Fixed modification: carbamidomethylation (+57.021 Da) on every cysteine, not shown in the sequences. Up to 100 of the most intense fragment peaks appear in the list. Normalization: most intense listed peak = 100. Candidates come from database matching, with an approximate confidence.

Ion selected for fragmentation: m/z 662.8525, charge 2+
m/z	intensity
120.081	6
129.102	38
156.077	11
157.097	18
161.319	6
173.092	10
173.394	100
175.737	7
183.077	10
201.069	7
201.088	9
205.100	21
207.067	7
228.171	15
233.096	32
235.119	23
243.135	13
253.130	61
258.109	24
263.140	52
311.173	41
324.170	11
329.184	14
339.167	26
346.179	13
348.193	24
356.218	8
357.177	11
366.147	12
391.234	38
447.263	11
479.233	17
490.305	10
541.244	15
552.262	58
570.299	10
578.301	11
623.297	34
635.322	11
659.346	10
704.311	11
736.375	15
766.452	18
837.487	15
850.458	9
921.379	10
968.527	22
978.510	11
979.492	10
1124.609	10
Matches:
  EAGVMAYLVKPF (secure)
Modified residues: none | Formula: C63H97N13O16S | Calculated mass: 1323.6897 Da | Share of listed intensity explained: 37% | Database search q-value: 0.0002 | From protein: Putative transcriptional regulatory protein pdtaR (pdtaR, A0A0D8FS13) | Neutral mass: 1323.690 Da | Specificity: one end was not made by the enzyme
Explained peaks:
120.081 Imm-F
173.092 a2
183.077 b2-H2O
201.088 b2
258.109 b3
263.140 y2
329.184 a4
339.167 b4-H2O
348.193 int. AYL
357.177 b4
366.147 int. MAY
391.234 y3
447.263 int. AYLV
479.233 int. MAYL
490.305 y4
541.244 b6-H2O
704.311 b7-H2O
766.452 y6
837.487 y7
968.527 y8
1124.609 y10

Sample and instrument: Taxonomy: Ferrimicrobium acidiphilum DSM 19497. Conditions of this sample: run type: fraction series; strain: DSM 19497; material: cells; fraction: basic reverse phase fraction 02. The proteins were cleaved with trypsin. Setup: Orbitrap Fusion, HCD.